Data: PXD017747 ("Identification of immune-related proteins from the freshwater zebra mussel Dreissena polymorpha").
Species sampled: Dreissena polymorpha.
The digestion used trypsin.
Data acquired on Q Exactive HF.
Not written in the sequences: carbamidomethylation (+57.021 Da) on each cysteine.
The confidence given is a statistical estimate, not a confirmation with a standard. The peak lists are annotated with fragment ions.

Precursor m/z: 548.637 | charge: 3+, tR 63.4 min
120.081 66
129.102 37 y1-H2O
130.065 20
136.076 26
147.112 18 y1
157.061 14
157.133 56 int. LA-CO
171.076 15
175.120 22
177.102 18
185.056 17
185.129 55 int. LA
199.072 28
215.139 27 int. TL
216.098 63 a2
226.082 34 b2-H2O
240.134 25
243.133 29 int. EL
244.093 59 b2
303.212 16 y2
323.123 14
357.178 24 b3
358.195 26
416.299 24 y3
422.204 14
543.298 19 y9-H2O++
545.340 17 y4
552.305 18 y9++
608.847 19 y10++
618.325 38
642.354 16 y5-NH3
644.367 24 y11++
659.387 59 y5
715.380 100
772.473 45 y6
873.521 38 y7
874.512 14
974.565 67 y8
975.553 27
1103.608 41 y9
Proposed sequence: NELALETTLNEIRK (prob. 0.99)
Mods: none; Formula: C70H122N20O25; Taxon: Dreissena polymorpha; Neutral mass: 1642.889 Da